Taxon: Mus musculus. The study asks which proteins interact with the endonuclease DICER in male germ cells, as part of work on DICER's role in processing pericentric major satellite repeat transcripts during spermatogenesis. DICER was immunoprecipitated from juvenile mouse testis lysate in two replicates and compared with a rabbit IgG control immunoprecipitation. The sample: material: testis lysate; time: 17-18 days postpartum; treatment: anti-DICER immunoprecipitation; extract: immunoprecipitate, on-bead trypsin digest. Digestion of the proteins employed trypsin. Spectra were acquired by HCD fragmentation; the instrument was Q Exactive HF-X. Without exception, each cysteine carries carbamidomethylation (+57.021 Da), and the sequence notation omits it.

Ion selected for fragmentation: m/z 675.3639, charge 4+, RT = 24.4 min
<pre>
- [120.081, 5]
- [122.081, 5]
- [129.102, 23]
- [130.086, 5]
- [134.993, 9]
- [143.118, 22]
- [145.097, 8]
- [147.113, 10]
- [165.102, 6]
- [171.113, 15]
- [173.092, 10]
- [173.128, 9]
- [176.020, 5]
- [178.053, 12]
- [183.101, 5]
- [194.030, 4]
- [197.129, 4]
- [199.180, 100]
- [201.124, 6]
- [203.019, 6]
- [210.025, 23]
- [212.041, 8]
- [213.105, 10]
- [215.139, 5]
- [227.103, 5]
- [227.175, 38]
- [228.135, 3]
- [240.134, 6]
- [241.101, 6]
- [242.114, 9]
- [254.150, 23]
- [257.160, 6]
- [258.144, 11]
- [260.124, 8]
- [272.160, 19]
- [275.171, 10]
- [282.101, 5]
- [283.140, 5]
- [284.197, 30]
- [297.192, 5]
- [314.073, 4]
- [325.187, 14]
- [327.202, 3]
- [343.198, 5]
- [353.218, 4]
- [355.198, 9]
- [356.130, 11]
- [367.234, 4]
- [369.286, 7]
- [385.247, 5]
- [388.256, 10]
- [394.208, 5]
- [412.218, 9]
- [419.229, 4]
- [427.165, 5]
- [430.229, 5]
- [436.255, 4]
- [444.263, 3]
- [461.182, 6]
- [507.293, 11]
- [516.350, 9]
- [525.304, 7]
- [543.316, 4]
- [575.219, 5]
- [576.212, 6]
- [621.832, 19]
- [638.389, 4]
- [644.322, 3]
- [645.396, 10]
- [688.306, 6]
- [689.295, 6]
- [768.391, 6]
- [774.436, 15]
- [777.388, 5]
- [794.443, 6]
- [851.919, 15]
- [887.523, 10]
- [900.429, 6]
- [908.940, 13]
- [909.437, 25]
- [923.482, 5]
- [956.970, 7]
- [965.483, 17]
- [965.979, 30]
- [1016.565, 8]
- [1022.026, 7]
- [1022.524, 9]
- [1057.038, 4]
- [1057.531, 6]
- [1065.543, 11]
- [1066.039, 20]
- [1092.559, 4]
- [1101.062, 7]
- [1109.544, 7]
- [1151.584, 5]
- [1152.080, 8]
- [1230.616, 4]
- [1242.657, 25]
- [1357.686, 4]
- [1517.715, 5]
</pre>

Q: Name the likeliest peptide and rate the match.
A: ILGLTASILNGKCDPEELEEKIQK
Estimated probability: 99%

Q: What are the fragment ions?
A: 147.113 [y(1)], 275.171 [y(2)], 388.256 [y(3)], 516.350 [y(4)], 645.396 [y(5)], 774.436 [y(6)], 887.523 [y(7)], 444.263 [y(7)++], 1016.565 [y(8)], 1242.657 [y(10)], 621.832 [y(10)++], 1357.686 [y(11)], 1517.715 [y(12)], 851.919 [y(14)++], 908.940 [y(15)++], 965.483 [y(16)++], 1022.026 [y(17)++], 1065.543 [y(18)++], 1101.062 [y(19)++], 1151.584 [y(20)++], 227.175 [b(2)], 284.197 [b(3)], 129.102 [y(1)-H2O], 130.086 [y(1)-NH3], 257.160 [y(2)-H2O], 258.144 [y(2)-NH3], 900.429 [y(15)-NH3++], 956.970 [y(16)-NH3++], 638.389 [b(7)-H2O], 199.180 [a(2)], 143.118 [internal LG-CO], 145.097 [internal TA-CO], 171.113 [internal LG], 173.092 [internal TA], 173.128 [internal SI-CO], 197.129 [internal LT-H2O], 201.124 [internal SI], 215.139 [internal LT], 227.103 [internal PE], 228.135 [internal LN], 242.114 [internal TAS-H2O], 254.150 [internal GLT-H2O], 260.124 [internal TAS], 272.160 [internal GLT], 343.198 [internal GLTA], 385.247 [internal LGLT], 461.182 [internal GKCD], 909.437 [y(15)++ 13C], 965.979 [y(16)++ 13C], 1022.524 [y(17)++ 13C], 1066.039 [y(18)++ 13C], 1152.080 [y(20)++ 13C]

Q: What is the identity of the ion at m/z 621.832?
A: It is y(10)++ at m/z 621.832: the last 10 residues (PEELEEKIQK), charge 2+.

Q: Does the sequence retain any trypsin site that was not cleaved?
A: Yes; the enzyme missed 2, after K12 and K21.